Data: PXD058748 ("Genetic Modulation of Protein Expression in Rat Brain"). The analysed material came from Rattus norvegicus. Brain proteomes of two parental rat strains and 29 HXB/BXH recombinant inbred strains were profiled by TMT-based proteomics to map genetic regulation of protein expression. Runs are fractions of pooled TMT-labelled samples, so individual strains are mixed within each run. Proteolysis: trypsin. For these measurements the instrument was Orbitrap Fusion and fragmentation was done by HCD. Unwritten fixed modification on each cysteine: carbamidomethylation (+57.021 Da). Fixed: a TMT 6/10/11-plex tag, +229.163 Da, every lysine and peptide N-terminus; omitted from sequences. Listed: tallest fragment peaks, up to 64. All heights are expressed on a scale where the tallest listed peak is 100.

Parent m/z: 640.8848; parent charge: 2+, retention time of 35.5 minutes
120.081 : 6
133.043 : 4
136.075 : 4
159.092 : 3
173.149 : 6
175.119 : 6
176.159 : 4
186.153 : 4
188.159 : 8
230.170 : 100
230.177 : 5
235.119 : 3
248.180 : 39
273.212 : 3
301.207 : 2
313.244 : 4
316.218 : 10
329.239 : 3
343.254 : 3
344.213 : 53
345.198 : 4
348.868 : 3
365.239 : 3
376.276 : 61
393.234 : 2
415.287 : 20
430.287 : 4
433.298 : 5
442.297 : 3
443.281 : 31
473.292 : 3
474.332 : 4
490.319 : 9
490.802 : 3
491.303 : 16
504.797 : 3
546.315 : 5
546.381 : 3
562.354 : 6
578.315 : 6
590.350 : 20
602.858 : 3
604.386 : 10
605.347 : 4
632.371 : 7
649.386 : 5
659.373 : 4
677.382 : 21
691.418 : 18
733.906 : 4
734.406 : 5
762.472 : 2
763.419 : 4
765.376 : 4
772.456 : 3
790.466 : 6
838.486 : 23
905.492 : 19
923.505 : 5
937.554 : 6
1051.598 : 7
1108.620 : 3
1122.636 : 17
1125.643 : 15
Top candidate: NVFSIDK
Confidence: confident
Could also be: -
Modifications: only the fixed ones; Monoisotopic mass: 1279.7542 Da; Explained intensity: 66%; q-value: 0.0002; Protein match: Cadherin-15 (Cdh15, Q75NI5); Protein positions: 92-98; Species: Rattus norvegicus; Precursor neutral mass: 1279.755 Da; Order not shown by the fragments: none
Assignments:
- 120.081: immonium F
- 230.170: cleaved tag
- 316.218: a1
- 344.213: b1
- 376.276: y1
- 415.287: a2
- 443.281: b2
- 473.292: y2-H2O
- 491.303: y2
- 562.354: a3
- 590.350: b3
- 604.386: y3
- 632.371: p-NH3^2+
- 649.386: a4
- 659.373: b4-H2O
- 677.382: b4
- 691.418: y4
- 762.472: a5
- 772.456: b5-H2O
- 790.466: b5
- 838.486: y5
- 905.492: b6
- 937.554: y6